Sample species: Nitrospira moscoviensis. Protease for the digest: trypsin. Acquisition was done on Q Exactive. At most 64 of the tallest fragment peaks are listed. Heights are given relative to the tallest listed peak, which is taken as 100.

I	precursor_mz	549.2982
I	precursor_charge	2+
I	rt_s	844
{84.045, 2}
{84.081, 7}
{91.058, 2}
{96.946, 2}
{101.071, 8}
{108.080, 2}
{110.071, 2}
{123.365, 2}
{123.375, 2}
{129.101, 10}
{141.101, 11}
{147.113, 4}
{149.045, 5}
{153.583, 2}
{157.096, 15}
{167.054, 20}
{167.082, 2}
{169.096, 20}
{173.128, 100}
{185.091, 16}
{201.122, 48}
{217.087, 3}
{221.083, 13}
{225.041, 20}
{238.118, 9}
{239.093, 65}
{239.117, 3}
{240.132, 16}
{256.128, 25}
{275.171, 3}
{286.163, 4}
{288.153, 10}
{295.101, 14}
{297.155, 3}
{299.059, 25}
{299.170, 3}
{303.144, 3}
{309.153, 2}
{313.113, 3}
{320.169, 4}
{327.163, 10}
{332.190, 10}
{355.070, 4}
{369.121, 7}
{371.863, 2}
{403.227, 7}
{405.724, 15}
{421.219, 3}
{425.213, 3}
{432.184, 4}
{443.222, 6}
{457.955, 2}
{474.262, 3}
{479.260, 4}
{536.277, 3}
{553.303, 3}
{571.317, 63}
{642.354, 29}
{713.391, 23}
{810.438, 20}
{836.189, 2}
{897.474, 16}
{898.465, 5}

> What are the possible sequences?
1. TVSPAAPAAGQK, very high

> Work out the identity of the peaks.
147.113: y_1; 275.171: y_2; 332.190: y_3; 403.227: y_4; 474.262: y_5; 571.317: y_6; 286.163: y_6^2; 642.354: y_7; 713.391: y_8; 810.438: y_9; 405.724: y_9^2; 897.474: y_10; 201.122: b_2; 288.153: b_3; 129.101: y_1-H2O; 173.128: a_2; 141.101: internal-PA-CO; 157.096: internal-SP-CO; 167.082: internal-SP-H2O; 169.096: internal-PA; 185.091: internal-SP; 238.118: internal-SPA-H2O; 240.132: internal-PAA; 256.128: internal-SPA; 297.155: internal-PAAG; 327.163: internal-SPAA; 425.213: internal-PAAGQ; 479.260: internal-PAAPAA; 84.045: Imm-Q-NH3; 84.081: Imm-K-NH3; 101.071: Imm-Q

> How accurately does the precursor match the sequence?
With a calculated m/z of 549.3011, the error comes to -5.3 ppm.